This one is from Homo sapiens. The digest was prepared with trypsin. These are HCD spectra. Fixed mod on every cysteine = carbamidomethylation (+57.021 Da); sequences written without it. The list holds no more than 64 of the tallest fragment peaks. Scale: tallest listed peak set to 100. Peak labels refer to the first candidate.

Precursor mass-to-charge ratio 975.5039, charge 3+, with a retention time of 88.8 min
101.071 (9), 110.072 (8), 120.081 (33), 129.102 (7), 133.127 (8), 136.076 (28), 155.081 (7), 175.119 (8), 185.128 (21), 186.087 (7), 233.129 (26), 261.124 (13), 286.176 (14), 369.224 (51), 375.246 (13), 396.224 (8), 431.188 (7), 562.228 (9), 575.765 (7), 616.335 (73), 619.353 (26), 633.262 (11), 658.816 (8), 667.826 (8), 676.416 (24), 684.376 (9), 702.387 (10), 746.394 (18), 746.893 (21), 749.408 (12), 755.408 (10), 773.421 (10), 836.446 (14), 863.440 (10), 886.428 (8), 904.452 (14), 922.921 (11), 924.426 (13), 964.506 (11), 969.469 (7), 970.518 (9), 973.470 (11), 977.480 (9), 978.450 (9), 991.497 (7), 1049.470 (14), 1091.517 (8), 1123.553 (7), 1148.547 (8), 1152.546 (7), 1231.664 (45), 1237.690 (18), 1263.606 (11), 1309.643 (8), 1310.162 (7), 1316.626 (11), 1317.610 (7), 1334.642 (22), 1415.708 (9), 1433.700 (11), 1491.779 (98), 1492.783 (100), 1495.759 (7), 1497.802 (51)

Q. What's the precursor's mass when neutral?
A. A neutral mass of 2923.490 Da follows from (m/z − 1.00728) × 3.

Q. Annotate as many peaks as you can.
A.
ion	m/z
imm(Q)	101.071
imm(F)	120.081
imm(Y)	136.076
int. PG	155.081
y1	175.119
b2	185.128
int. GQ	186.087
int. PY-CO	233.129
int. PY	261.124
b3	286.176
y3	369.224
int. QAVP	396.224
y11²⁺	616.335
y6	676.416
b7-H2O	684.376
b7	702.387
y13²⁺	746.394
y13²⁺ 13C	746.893
b8-H2O	755.408
b8	773.421
y7	836.446
y8	964.506
b10	991.497
y11	1231.664
b13	1263.606
b14-H2O	1316.626
b14-NH3	1317.610
b14	1334.642
b15-H2O	1415.708
b15	1433.700
y13	1491.779
y13 13C	1492.783

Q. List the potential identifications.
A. LATPFTAAMSSGQAVPYPGLQCPPLPPR
P(correct): 99%
Competing matches: -

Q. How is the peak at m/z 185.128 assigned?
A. m/z 185.128, ion b2, the first 2 residues (LA), charge 1+.

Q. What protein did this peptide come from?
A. Vacuolar protein sorting-associated protein 37B (VPS37B, Q9H9H4), residues 219 to 246.